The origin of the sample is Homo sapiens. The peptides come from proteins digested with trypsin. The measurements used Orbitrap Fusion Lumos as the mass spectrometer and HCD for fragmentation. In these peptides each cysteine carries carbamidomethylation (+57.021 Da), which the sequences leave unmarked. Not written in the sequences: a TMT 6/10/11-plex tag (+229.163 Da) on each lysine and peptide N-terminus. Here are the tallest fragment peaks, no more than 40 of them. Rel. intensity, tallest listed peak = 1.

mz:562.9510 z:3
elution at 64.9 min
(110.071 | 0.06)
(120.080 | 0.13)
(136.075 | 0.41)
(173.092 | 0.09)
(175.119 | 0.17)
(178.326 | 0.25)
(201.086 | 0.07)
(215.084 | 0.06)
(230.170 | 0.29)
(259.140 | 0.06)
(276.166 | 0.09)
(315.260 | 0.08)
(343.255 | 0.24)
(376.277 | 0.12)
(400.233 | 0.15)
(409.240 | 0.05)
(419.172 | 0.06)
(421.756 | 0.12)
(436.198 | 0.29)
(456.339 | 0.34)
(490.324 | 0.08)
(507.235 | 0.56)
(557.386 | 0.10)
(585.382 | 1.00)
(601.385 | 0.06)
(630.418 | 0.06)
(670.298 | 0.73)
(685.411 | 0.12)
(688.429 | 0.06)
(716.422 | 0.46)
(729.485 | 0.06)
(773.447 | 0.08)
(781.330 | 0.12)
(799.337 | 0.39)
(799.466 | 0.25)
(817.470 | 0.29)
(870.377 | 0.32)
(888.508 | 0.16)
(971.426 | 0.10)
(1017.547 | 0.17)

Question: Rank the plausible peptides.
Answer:
1. LIEMTAEYACTR (99%)

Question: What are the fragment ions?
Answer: 175.119 (y(1)), 276.166 (y(2)), 436.198 (y(3)), 507.235 (y(4)), 670.298 (y(5)), 799.337 (y(6)), 870.377 (y(7)), 971.426 (y(8)), 343.255 (b(1)), 456.339 (b(2)), 585.382 (b(3)), 716.422 (b(4)), 817.470 (b(5)), 888.508 (b(6)), 1017.547 (b(7)), 259.140 (y(2)-NH3), 419.172 (y(3)-NH3), 781.330 (y(6)-H2O), 799.466 (b(5)-H2O), 315.260 (a(1)), 557.386 (a(3)), 688.429 (a(4)), 173.092 (int(TA)), 201.086 (int(AE)), 136.075 (Y immonium), 230.170 (intact tag)

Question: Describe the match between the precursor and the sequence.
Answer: Theoretical m/z 562.9513; mass error -0.5 ppm.

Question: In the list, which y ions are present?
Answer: y1, y2, y3, y4, y5, y6, y7 and y8.

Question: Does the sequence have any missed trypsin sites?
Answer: Missed sites: 0.